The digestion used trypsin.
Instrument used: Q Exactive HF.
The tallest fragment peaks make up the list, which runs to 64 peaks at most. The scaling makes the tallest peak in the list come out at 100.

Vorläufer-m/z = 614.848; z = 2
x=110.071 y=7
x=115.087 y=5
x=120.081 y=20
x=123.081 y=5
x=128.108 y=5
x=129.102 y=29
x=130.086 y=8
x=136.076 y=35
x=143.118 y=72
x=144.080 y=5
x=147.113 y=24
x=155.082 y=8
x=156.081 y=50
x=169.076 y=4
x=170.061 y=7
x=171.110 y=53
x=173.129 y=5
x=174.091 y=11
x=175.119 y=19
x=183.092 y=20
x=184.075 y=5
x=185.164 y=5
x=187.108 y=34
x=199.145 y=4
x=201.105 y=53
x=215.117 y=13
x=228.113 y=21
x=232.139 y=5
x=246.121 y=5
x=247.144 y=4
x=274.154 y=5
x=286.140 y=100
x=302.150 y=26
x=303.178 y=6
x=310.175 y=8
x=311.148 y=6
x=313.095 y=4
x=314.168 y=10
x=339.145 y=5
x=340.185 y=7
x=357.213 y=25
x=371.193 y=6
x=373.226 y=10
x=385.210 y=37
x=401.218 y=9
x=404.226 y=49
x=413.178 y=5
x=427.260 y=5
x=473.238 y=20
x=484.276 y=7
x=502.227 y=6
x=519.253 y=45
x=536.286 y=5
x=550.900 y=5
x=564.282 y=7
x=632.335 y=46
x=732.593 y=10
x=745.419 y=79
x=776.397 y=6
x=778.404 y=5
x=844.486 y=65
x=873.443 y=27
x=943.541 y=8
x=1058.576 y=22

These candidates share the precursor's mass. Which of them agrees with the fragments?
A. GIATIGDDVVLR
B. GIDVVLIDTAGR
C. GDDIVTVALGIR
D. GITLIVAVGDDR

B.

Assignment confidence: 99%
Assignments: 143.12 [a2] | 171.11 [b2] | 175.12 [y1] | 199.15 [internal VV] | 215.12 [y2-NH3] | 232.14 [y2] | 286.14 [b3] | 303.18 [y3] | 314.17 [internal DVV] | 357.21 [a4] | 385.21 [b4] | 404.23 [y4] | 484.28 [b5] | 502.23 [y5-NH3] | 519.25 [y5] | 632.34 [y6] | 745.42 [y7] | 844.49 [y8] | 1058.58 [y10]